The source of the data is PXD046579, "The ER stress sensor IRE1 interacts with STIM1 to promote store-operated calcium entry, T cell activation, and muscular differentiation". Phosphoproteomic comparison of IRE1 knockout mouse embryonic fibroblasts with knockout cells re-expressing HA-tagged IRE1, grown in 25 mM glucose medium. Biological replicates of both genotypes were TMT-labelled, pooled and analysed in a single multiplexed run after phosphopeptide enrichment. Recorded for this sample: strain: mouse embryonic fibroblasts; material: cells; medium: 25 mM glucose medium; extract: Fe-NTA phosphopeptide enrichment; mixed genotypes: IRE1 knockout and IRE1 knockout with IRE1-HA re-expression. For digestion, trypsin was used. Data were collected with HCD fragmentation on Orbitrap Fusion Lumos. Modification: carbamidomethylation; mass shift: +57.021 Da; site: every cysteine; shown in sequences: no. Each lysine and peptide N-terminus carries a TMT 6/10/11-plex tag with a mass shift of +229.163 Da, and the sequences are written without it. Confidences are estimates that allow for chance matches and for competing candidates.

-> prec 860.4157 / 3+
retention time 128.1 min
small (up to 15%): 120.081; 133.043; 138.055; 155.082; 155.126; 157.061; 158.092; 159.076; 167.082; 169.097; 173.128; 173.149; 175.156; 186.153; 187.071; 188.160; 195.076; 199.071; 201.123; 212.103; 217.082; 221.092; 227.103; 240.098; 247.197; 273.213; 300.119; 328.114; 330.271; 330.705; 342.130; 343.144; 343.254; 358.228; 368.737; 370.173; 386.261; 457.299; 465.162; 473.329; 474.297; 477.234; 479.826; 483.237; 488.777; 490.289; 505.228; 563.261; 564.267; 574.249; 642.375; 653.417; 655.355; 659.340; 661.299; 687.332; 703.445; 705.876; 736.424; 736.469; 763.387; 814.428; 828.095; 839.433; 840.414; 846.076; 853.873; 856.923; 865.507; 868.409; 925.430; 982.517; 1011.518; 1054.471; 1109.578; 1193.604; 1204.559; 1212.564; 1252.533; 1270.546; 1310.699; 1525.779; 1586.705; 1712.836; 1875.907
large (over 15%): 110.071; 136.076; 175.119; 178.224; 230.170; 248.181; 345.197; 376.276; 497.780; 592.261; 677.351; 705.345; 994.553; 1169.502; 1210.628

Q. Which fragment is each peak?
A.
y1 +R 175.119
y4 +GKF 736.469
y4²⁺ 368.737
y5 +E 865.507
y6 +E 994.553
y6²⁺ 497.780
y7 +D 1109.578
y8 +T 1210.628
y9²⁺ +V 655.355
y10²⁺ +T 705.876
y11 +D 1525.779
y11²⁺ 763.387
b1 +D 345.197
b2 +C 505.228
b3 +S 592.261
b4 +I 705.345
b5 +Y 868.409
b6 +G 925.430
b7 +E 1054.471
b8 +D 1169.502
b9 +T 1270.546
y1-NH3 158.092
y6-H2O²⁺ 488.777
y8-NH3 1193.604
b3-H2O 574.249
b4-H2O 687.332
b9-H2O 1252.533
a2 477.234
a3 564.267
a4 677.351
a5 840.414
internal GE-CO 159.076
internal SI-CO 173.128
internal GE 187.071
internal DT-H2O 199.071
internal SI 201.123
internal DT 217.082
internal YG 221.092
internal YGED 465.162
imm. F 120.081
imm. C(cam) 133.043
imm. Y 136.076
intact tag 230.170

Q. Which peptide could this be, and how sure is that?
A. DCSIYGEDTVTDEEGKFR
Match confidence: very strong, 99%

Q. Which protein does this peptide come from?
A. BOS complex subunit NOMO1 (Nomo1, Q6GQT9), residues 979 to 996.

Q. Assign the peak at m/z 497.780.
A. m/z 497.780 represents y6²⁺, namely the last 6 residues (EEGKFR), charge 2+.

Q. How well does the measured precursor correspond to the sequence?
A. From the calculated m/z, 860.4160, an error of -0.4 ppm follows.

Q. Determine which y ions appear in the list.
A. y1, y4, y5, y6, y7, y8, y9, y10 and y11.